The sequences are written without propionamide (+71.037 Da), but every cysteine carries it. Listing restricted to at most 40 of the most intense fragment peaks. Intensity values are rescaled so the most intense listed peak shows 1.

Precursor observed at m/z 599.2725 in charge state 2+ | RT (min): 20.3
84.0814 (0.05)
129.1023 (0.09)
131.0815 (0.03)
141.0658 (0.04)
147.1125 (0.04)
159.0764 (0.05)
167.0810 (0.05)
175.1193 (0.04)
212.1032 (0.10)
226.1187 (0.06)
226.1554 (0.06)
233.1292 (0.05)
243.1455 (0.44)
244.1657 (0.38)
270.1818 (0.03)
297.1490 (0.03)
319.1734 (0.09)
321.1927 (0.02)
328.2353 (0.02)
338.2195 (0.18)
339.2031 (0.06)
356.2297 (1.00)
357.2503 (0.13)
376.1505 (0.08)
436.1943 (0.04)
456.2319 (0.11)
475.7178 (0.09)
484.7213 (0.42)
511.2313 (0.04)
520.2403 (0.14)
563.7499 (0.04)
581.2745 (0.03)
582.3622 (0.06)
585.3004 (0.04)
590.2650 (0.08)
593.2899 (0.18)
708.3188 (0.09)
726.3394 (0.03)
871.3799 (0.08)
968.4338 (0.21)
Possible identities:
1. ASAPYN(deam)HHGSR | 0.99
Modifications: deamidation on N6 | Molecular formula: C50H72N18O17 | Intensity explained: 41% | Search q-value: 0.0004 | Protein match: Cleavage and polyadenylation specificity factor subunit 7 (CPSF7, Q8N684) | Protein positions: 313-323 | Taxon: Homo sapiens | Neutral mass: 1196.530 Da
What each peak is: y1 +R at 175.1193; y3 +GS at 319.1734; y4 +H at 456.2319; y5 +H at 593.2899; y5^2 at 297.1490; y6 +N(deam) at 708.3188; y7 +Y at 871.3799; y7^2 at 436.1943; y8 +P at 968.4338; y8^2 at 484.7213; y9^2 +A at 520.2403; y10^2 +S at 563.7499; b2 +AS at 159.0764; y8-H2O^2 at 475.7178; y9-H2O^2 at 511.2313; b2-H2O at 141.0658; b3-H2O at 212.1032; a2 at 131.0815; prec-H2O^2 at 590.2650; internal-PYN(deam) at 376.1505

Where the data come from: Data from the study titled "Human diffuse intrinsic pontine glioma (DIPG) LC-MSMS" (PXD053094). Source species: Homo sapiens. Sample details: material: anti-Flag immunoprecipitate from whole-cell lysate; extract: Flag affinity pull-down, SDS-PAGE gel bands. The peptides result from digestion with trypsin. The measurements used Q Exactive HF as the mass spectrometer and HCD for fragmentation.